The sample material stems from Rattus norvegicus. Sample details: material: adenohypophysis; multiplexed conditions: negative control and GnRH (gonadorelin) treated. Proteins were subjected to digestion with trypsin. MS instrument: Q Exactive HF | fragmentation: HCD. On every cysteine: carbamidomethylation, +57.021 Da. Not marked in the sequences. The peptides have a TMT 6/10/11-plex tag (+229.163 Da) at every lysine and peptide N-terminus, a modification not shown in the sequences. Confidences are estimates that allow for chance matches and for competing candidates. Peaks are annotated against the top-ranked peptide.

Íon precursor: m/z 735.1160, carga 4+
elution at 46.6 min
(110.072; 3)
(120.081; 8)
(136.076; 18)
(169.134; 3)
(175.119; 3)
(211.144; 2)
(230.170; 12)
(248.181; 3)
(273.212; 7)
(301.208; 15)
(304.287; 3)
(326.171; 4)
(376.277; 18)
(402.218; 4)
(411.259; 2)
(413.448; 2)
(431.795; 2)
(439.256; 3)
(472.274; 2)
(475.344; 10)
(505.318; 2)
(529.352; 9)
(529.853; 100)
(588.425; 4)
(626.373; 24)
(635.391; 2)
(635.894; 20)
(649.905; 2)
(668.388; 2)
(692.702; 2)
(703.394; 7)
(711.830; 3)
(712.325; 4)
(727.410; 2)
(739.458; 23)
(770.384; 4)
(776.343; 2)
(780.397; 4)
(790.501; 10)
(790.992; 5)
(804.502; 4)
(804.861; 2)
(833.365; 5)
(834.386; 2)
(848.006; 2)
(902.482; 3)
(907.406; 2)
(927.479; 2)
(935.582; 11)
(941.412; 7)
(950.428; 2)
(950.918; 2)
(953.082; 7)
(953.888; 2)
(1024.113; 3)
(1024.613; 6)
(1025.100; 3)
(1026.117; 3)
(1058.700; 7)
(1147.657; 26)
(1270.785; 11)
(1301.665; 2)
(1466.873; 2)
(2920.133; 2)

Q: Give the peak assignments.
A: y(1) +K (376.277); y(2) +V (475.344); y(3) +L (588.425); y(5) +TD (804.502); b(2) +GD (402.218); b(6) (770.384); b(11)^2 (711.830); b(12)^2 +E (776.343); b(13)^2 +G (804.861); b(14)^2 +G (833.365); b(16)^2 +FS (950.428); b(16)-H2O^2 (941.412); immonium H (110.072); immonium F (120.081); immonium Y (136.076); intact tag (230.170)

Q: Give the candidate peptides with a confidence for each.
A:
* GDPVGDHWEAEEGGFSYATDLVK (0.99)
Probably mixed in: APLDIPVPDPVKEK (3+, m/z 735.79): y(2) (505.318); b(4) (626.373); b(5) (739.458); y(5) (1058.700); b(9) (1147.657)